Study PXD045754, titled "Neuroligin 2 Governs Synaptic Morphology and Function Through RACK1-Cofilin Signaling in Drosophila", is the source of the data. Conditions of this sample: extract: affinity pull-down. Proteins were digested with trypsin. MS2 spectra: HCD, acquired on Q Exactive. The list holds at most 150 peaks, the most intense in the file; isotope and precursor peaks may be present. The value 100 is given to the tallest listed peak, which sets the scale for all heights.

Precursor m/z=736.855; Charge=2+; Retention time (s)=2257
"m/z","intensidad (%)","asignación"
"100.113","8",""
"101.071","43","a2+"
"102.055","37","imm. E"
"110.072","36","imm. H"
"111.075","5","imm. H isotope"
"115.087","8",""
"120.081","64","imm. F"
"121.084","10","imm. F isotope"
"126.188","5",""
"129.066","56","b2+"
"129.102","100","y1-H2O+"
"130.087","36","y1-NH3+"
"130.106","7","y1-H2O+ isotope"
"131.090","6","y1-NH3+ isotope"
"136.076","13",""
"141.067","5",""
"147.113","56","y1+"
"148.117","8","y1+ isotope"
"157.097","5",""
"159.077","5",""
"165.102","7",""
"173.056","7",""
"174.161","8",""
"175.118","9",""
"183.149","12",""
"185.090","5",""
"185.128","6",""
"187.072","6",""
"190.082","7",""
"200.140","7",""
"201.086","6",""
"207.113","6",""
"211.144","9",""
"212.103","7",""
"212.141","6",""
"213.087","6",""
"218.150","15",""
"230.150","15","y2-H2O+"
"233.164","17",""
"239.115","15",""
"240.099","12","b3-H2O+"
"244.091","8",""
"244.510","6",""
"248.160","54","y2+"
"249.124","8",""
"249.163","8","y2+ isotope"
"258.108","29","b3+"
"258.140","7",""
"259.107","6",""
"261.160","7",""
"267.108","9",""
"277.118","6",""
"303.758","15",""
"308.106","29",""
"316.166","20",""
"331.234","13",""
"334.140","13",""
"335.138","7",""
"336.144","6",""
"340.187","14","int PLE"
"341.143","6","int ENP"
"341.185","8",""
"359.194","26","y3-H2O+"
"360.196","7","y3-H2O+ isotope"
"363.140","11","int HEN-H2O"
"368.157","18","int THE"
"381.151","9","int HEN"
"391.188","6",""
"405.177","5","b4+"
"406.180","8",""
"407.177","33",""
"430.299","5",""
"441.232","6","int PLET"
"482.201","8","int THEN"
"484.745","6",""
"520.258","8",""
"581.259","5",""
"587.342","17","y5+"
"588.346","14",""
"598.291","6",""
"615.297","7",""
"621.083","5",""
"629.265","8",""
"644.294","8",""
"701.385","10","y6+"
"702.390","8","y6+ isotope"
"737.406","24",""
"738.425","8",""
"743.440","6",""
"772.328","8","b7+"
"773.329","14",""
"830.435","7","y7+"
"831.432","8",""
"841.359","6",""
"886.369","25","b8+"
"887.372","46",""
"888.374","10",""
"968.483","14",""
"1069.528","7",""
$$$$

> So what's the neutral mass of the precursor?
Neutral mass: 1471.695 Da; formula: (m/z − 1.00728) × 2.

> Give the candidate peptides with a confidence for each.
GAEFTHENPLETK (0.99)